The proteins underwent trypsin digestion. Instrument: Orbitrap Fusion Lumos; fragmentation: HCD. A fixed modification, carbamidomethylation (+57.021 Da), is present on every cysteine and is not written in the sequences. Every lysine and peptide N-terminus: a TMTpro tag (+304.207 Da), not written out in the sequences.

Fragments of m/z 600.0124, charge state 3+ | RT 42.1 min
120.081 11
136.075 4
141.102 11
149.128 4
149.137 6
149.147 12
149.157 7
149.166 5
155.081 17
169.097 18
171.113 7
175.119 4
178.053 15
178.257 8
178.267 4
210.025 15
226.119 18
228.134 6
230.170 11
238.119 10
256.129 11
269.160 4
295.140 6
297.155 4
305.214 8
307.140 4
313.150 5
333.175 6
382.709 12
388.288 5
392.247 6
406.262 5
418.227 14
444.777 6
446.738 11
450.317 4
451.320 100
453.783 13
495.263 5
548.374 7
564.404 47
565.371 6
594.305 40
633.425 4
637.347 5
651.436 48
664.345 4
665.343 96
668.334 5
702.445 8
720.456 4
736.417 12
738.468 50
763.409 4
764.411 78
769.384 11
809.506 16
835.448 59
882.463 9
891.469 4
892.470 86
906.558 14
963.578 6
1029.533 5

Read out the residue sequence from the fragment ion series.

The precursor is at m/z 600.0124, its charge is 3+, and its neutral mass is 1797.015 Da.

y series | from C-terminus | start H2O + H+ (19.018):
y1 451.320: +432.302 = K(+304.21)
y2 564.404: +113.084 = L/I
y3 651.436: +87.032 = S
y4 738.468: +87.032 = S
y5 809.506: +71.038 = A
y6 906.558: +97.052 = P
y7 963.578: +57.020 = G
Interval from the last y ion to the full peptide (MH+): 834.44 = an unresolved gap

b series read N-terminus first; origin at a proton (1.007):
b1 392.247: +391.240 = S with the terminal +304.21
b3 594.305: +202.058 = possibly A + M, or D + S
b4 665.343: +71.038 = A
b5 764.411: +99.068 = V
b6 835.448: +71.037 = A
b7 892.470: +57.022 = G

These singly charged ions give only part of the sequence: S[gap 202.058]AVAGPASSLK. Mass does not tell L from I, so L stands for either.

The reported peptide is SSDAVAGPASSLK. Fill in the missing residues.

The gap of 202.058 is SD, calculated 202.059.
Total: 1797.013 Da calculated, 1797.015 Da from the precursor.

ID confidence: very high
Fragment ions: y1 at 451.32, b4 at 665.34, b7 at 892.47, b5 at 764.41, b6 at 835.45, y4 at 738.47, y3 at 651.44, y2 at 564.40, b3 at 594.31, int PA at 169.10, int AGP at 226.12, int GP at 155.08, y5 at 809.51, y6 at 906.56, y6^2 at 453.78, a5 at 736.42, int PA-CO at 141.10, int PAS at 256.13, int PAS-H2O at 238.12, cleaved tag at 305.21, int AV at 171.11, b1 at 392.25, y7 at 963.58, y6-H2O^2 at 444.78, int VAG at 228.13, a4 at 637.35, int GPAS at 313.15, int AGPA at 297.16, y3-H2O at 633.43, y4-H2O at 720.46